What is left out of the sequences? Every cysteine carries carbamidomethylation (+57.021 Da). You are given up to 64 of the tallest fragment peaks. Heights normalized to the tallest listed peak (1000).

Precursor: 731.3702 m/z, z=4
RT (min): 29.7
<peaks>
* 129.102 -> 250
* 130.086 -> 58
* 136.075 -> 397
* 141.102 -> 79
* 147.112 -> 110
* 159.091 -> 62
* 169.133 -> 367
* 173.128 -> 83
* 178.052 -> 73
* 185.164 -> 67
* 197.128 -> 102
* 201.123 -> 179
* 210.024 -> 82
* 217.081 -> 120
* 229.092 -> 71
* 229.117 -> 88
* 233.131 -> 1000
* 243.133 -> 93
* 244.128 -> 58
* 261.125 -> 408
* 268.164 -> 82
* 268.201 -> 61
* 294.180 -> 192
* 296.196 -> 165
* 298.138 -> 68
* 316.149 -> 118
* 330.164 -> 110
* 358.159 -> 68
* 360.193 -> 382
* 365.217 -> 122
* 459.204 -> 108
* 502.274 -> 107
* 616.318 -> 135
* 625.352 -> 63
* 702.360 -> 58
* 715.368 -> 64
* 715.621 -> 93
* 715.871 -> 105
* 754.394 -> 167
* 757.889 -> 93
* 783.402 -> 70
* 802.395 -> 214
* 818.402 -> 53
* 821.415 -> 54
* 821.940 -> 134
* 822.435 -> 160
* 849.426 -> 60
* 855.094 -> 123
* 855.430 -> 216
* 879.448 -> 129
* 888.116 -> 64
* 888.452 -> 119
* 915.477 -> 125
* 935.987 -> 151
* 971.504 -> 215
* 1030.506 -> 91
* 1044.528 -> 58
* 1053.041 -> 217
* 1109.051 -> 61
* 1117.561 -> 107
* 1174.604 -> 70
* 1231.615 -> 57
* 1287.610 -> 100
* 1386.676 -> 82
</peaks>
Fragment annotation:
233.131,a2
261.125,b2
136.075,imm. Y
360.193,b3
129.102,y1-H2O
1053.041,y17++
855.430,y21+++ 13C
971.504,y16++
802.395,y6
294.180,y2
201.123,internal VT
754.394,b7-CH4SO
296.196,b3-CH4SO
822.435,y13++ 13C
935.987,y15++
616.318,y5
821.940,y13++
879.448,y14++
915.477,y7
855.094,y21+++
365.217,y3
217.081,internal TD
888.452,y22+++ 13C
316.149,internal VTD
147.112,y1
330.164,internal TDL
459.204,internal TDLE
1117.561,y18++
502.274,y4
715.871,parent-CH4SO++++ 13C2
197.128,b2-CH4SO
1287.610,y10
243.133,internal LE
757.889,y12++
715.621,parent-CH4SO++++ 13C
1030.506,y8
229.117,internal DL
173.128,internal VT-CO
1386.676,y11
298.138,internal VTD-H2O
358.159,internal DLE
715.368,parent-CH4SO++++
888.116,y22+++
625.352,b6-CH4SO
159.091,imm. W
1109.051,y18-NH3++
702.360,y17+++
130.086,y1-NH3
244.128,internal DK
1044.528,y17-NH3++
1231.615,y20++
821.415,y20+++
Best candidate: M(ox)LVTDLEYALDKKVEQDLWNHAFK (99%)
Mods: oxidation on M1 | Formula: C133H204N32O40S | Theoretical neutral mass: 2921.4633 Da | Error: -4.0 ppm | Bonds covered: 20 of 23 | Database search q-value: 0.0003 | Source protein: Nonsense-mediated mRNA decay factor SMG7 (Smg7, Q5RJH6) | Precursor neutral mass: 2921.452 Da

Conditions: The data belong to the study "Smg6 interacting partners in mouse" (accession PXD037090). Origin (species): Mus musculus. Sample details: material: testis lysate; treatment: immunoprecipitation with anti-SMG7. The protease here was trypsin. The measurements used LTQ Orbitrap Elite as the mass spectrometer and HCD for fragmentation.